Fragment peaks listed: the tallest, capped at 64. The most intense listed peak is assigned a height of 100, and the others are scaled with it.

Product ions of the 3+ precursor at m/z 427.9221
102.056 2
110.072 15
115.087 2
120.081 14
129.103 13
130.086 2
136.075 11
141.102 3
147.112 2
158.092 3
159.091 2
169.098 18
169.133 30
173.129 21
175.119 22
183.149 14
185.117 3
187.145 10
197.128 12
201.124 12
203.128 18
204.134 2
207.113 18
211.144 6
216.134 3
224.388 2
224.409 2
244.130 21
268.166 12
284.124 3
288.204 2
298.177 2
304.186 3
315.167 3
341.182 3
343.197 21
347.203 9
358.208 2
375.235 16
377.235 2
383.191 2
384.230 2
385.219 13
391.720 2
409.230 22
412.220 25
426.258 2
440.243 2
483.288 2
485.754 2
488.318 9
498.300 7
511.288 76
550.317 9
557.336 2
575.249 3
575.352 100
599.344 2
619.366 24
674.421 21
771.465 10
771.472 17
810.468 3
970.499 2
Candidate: KDPAVPVSLSLR [0.99]
Chemical formula: C57H100N16O17; Mass error: -0.6 ppm; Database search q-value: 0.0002; Measured neutral mass: 1280.744 Da; Order not fixed by the main ion series: K1-D2
What each peak is:
mz,ion
141.102,int PA-CO
158.092,y1-NH3
169.098,int PA
169.133,int VP-CO
173.129,int SL-CO
175.119,y1
197.128,int VP
201.124,int SL
216.134,a2
244.130,b2
268.166,int PAV
284.124,int DPA
288.204,y2
341.182,b3
358.208,y3-NH3
375.235,y3
377.235,y7-H2O 2+
383.191,int DPAV
412.220,b4
488.318,y4
511.288,b5
557.336,y5-H2O
575.352,y5
674.421,y6
771.472,y7

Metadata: The biological material was derived from Verticillium dahliae JR2. Experimental condition: strain: JR2; material: mycelium; medium: simulated xylem medium; time: 2 days; extract: GFP pull-down eluate. Cleavage enzyme: trypsin. Mass spectrometer: Q Exactive HF. The software merged each recognised isotope cluster into one peak at charge 1.